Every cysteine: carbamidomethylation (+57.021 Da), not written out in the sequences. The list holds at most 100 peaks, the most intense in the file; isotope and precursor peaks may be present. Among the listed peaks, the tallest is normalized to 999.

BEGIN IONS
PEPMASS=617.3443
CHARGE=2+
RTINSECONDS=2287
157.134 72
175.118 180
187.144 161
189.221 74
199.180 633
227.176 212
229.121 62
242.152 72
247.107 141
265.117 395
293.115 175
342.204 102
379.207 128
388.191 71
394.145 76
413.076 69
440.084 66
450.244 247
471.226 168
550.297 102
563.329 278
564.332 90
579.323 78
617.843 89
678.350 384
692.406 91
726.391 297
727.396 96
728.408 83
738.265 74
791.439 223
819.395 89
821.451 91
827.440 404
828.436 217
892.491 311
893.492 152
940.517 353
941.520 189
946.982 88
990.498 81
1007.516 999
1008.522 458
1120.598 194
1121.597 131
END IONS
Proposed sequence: LLDTLQEFVR 0.99
Formula: C56H92N14O17
Calculated mass: 1232.6765 Da
Cleavages seen: 7 of 9
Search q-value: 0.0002
Stretches of unproven order: E7-V9
Annotation:
1007.516 → y8
199.180 → a2
1008.522 → y8 isotope
678.350 → y5
892.491 → y7
791.439 → y6
227.176 → b2
1120.598 → y9
175.118 → y1
893.492 → y7 isotope
1121.597 → y9 isotope
342.204 → b3
550.297 → y4
990.498 → y8-NH3
242.152 → int LQ

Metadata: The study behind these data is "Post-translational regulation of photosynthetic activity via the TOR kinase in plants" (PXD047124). The sample was sourced from Nicotiana benthamiana. The study asks how TOR kinase regulates the chloroplast ppGpp synthase RSH3. Proteomic runs in Nicotiana benthamiana leaves test proximity labelling of proteins by TurboID-LST8 against a TurboID-YFP control (with or without co-expressed RSH3-GFP, 30 min or 2 h biotin). They also map phosphosites on immunoprecipitated RSH3 N-terminal region-GFP after TOR inhibition with AZD-8055 or a mock control. Recorded for this sample: material: leaf; treatment: biotin labelling; extract: streptavidin enrichment of biotinylated proteins. Cleavage enzyme: trypsin. Spectra were acquired by HCD fragmentation; the instrument was Q Exactive.